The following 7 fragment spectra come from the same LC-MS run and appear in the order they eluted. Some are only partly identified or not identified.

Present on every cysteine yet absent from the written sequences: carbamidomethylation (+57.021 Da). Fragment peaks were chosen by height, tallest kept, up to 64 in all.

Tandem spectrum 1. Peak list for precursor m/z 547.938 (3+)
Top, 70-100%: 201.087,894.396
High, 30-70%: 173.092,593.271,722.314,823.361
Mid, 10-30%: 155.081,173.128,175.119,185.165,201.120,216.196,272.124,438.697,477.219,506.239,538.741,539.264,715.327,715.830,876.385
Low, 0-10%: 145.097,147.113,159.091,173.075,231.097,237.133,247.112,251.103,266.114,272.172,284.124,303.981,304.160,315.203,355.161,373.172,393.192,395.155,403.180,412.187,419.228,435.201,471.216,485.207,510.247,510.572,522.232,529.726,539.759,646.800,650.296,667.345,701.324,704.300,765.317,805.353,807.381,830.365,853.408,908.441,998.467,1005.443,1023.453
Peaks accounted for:
147.113: y1
667.345: y6
853.408: y8
646.800: y13^2+
715.327: y14^2+
477.219: y14^3+
510.247: y15^3+
185.165: a2
715.830: y14^2+ 13C
Best hit: IVHGTHGSGESATNFK - very likely, 90%
Calculated mass: 1640.7907 Da
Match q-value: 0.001
Order taken from the database: G4-S8, G9-E10, S11-F15
Likely co-fragmented peptide: SLEDQEAM(ox)R (2+), giving y1 175.119, y3 393.192, y4 522.232, y5 650.296, y6 765.317

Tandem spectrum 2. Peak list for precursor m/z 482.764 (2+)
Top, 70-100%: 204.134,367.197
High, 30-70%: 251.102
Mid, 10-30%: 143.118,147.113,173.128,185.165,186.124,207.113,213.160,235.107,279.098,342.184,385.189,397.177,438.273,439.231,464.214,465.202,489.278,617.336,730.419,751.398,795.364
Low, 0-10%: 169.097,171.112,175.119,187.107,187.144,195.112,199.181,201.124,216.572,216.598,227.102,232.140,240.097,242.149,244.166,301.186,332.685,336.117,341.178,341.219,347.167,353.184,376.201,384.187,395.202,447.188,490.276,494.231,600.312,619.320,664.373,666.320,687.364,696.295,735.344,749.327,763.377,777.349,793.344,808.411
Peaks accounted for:
175.119: y1
489.278: y4
617.336: y5
730.419: y6
235.107: b2
600.312: y5-NH3
207.113: a2
Best hit: AYLQSVQR - very likely, 90%
Calculated mass: 963.5138 Da
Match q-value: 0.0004
Order taken from the database: A1-Y2, S5-Q7

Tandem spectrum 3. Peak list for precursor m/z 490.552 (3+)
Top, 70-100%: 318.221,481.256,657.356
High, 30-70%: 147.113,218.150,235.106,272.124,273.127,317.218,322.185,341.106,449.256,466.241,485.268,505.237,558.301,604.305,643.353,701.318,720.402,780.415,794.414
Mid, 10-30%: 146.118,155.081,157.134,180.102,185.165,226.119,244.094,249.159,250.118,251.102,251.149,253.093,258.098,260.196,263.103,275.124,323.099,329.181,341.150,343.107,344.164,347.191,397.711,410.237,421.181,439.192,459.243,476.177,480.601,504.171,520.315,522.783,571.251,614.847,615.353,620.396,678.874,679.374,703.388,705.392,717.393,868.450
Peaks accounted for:
147.113: y1
571.251: y4
253.093: b2
439.192: b4
421.181: b4-H2O
Best hit: DHSVMESLNYM(ox)K - likely, 75% / DHSVM(ox)ESLNYMK - long shot, 15%

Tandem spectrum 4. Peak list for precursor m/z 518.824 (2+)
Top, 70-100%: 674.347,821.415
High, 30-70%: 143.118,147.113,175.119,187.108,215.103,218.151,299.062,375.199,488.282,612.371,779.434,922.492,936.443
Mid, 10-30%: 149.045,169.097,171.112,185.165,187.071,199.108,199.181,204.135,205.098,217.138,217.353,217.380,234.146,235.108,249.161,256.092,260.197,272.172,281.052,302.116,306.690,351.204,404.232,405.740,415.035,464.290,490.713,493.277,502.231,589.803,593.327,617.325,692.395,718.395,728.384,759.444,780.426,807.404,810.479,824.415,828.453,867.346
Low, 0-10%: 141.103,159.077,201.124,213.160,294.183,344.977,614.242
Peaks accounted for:
147.113: y1
260.197: y2
612.371: y6
306.690: y6^2+
810.479: y8
405.740: y8^2+
249.161: y5-H2O^2+
759.444: b8-H2O
199.181: a2
Best hit: ILPTPPASIK - very likely, 90%
Calculated mass: 1035.6328 Da
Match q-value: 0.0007
Order taken from the database: P3-T4, P5-S8
Likely co-fragmented peptide: VDFGEIAER (2+), giving y1 175.119, b2 215.103, y3 375.199, y4 488.282, y5 617.325, y6 674.347, y7 821.415, y8 936.443

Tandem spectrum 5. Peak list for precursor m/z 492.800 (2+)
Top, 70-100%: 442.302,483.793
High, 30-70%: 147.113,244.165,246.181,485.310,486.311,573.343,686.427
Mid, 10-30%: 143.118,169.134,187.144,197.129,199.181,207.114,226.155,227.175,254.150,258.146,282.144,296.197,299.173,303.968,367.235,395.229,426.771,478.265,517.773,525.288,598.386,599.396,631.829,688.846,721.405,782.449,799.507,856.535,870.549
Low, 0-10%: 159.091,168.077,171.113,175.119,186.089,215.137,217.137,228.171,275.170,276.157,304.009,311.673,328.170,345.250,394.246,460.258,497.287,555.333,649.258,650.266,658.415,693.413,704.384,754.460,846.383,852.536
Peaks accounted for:
147.113: y1
246.181: y2
345.250: y3
442.302: y4
573.343: y5
686.427: y6
799.507: y7
856.535: y8
186.089: b2
299.173: b3
228.171: y2-H2O
168.077: b2-H2O
282.144: b3-NH3
394.246: b4-H2O
395.229: b4-NH3
525.288: b5-H2O
721.405: b7-H2O
483.793: precursor-H2O^2+
143.118: internal GL-CO
169.134: internal PV-CO
171.113: internal GL
197.129: internal PV
199.181: internal LL-CO
227.175: internal LL
296.197: internal PVV
328.170: internal MPV
Best hit: QGLLMPVVK - near certain, 99%
Calculated mass: 983.5838 Da
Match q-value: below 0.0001
Order taken from the database: none

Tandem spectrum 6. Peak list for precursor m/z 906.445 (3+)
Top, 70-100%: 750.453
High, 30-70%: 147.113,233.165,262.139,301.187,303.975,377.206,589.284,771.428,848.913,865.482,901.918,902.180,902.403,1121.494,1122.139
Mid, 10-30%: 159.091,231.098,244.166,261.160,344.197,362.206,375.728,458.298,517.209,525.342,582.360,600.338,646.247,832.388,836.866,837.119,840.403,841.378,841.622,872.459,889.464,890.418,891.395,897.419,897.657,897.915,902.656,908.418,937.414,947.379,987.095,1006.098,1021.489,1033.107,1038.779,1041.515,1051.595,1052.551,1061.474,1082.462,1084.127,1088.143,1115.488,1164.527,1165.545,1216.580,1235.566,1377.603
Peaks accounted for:
147.113: y1
525.342: y5
582.360: y6
750.453: y8
375.728: y8^2+
865.482: y9
848.913: y17^2+
231.098: b2
908.418: b8
840.403: y17-NH3^2+
891.395: b8-NH3
517.209: internal PTM(ox)NG
646.247: internal PTM(ox)NGE
Best hit: TEFTQGMILPTM(ox)NGESVDPAGPPALK - very likely, 90%
Calculated mass: 2716.3088 Da
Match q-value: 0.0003
Order taken from the database: T1-E2, F3-I8, P10-V17, P19-A20, P22-L25

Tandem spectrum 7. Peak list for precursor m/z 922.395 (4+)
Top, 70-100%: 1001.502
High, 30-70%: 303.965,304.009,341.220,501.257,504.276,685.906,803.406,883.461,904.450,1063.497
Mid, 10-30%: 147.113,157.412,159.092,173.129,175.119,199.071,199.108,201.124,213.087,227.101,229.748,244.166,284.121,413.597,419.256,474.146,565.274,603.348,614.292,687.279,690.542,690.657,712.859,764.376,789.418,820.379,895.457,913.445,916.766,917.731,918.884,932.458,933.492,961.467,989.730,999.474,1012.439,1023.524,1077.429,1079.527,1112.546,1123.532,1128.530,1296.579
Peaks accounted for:
175.119: y1
504.276: y4
603.348: y5
789.418: y6
904.450: y7
1001.502: y8
501.257: y8^2+
614.292: y10^2+
1077.429: b10
1112.546: y9-H2O
1296.579: y22-H2O^2+
687.279: b7-H2O
284.121: internal GPE
159.092: immonium W
Best hit: NGDGFVDQDEYIADM(ox)FSHEESGPEPDWVLSER - very likely, 90%
Calculated mass: 3685.5427 Da
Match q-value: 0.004
Order taken from the database: N1-E10, Y11-G22, P23-E24, L29-E31

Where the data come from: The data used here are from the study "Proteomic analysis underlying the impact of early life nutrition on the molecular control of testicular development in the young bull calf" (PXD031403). The sample derives from Bos taurus. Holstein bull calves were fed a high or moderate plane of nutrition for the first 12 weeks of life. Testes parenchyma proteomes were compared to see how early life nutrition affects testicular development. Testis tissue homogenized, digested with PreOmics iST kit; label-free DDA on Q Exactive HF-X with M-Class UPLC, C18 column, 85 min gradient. Recorded for this sample: material: testes parenchyma. Proteolysis was carried out with trypsin. Fragment ions were generated by HCD.